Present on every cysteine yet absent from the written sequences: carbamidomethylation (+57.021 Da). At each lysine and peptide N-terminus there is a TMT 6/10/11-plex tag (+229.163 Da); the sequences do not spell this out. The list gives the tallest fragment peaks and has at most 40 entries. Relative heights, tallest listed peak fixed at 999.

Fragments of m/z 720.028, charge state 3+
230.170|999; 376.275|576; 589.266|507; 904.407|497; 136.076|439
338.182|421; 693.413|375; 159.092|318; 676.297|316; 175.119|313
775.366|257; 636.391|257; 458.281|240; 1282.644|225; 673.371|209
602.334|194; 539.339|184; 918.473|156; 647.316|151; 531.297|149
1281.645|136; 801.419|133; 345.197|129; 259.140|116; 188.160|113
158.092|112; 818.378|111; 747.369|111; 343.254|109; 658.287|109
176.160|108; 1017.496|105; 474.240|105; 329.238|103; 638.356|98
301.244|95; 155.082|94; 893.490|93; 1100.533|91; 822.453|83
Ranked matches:
1) DEN[+0.9840]SVELTM[+15.9949]AEGPYK	near certain, 99%
Mods: deamidation on N3 and oxidation on M9; Calculated mass: 2157.0553 Da; Intensity explained: 60%; Bond coverage: 13 of 14; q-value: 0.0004; Residues the ladder does not order: T8-M9
Fragment ions: 136.076 (Y immonium); 155.082 (internal GP); 230.170 (intact tag); 345.197 (b1+); 376.275 (y1+); 474.240 (b2+); 539.339 (y2+); 589.266 (b3+); 636.391 (y3+); 658.287 (b4-H2O+); 676.297 (b4+); 693.413 (y4+); 747.369 (a5+); 775.366 (b5+); 822.453 (y5+); 893.490 (y6+); 904.407 (b6+); 1017.496 (b7+); 1100.533 (b8-H2O+)

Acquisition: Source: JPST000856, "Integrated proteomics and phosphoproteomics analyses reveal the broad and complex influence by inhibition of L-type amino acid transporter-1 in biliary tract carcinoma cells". The sample analysed here came from Homo sapiens. Conditions of this sample: strain: KKU-213; material: biliary tract cancer cells; extract: whole proteome. Enzymatic digestion was performed using trypsin. Analysis was carried out on Q Exactive.